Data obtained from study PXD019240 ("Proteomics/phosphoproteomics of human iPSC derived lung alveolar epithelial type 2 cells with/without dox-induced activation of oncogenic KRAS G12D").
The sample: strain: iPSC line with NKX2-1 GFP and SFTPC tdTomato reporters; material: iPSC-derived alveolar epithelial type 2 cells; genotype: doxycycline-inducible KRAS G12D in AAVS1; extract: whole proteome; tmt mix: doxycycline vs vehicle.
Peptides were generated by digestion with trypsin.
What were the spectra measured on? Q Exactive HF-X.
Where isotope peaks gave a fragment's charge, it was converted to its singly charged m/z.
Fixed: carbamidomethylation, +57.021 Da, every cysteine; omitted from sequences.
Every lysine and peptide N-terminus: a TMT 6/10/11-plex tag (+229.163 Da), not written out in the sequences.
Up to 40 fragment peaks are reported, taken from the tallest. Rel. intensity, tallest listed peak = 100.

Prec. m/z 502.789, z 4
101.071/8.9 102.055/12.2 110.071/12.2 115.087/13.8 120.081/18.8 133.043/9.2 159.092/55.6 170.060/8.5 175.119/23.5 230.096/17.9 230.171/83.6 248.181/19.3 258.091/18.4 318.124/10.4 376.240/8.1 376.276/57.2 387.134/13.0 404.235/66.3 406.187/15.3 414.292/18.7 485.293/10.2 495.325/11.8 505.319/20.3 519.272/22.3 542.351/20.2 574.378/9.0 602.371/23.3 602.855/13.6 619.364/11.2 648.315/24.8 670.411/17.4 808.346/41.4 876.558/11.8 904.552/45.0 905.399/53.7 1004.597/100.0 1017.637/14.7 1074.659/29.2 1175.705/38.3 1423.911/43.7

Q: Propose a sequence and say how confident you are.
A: TSEKLGEWNEK (prob. 99%)

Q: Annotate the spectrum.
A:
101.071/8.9[?] 102.055/12.2[imm E] 110.071/12.2[?] 115.087/13.8[?] 120.081/18.8[?] 133.043/9.2[?] 159.092/55.6[imm W] 170.060/8.5[?] 175.119/23.5[?] 230.096/17.9[?] 230.171/83.6[cleaved tag] 248.181/19.3[?] 258.091/18.4[?] 318.124/10.4[?] 376.240/8.1[?] 376.276/57.2[y1] 387.134/13.0[?] 404.235/66.3[?] 406.187/15.3[?] 414.292/18.7[?] 485.293/10.2[?] 495.325/11.8[?] 505.319/20.3[y2] 519.272/22.3[?] 542.351/20.2[?] 574.378/9.0[?] 602.371/23.3[?] 602.855/13.6[?] 619.364/11.2[y3] 648.315/24.8[?] 670.411/17.4[?] 808.346/41.4[?] 876.558/11.8[a4] 904.552/45.0[b4] 905.399/53.7[?] 1004.597/100.0[?] 1017.637/14.7[b5] 1074.659/29.2[b6] 1175.705/38.3[?] 1423.911/43.7[?]

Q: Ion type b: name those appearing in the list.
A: b4, b5 and b6.

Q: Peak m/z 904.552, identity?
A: The peak at m/z 904.552 comes from b4, that is, the first 4 residues (TSEK), charge 1+.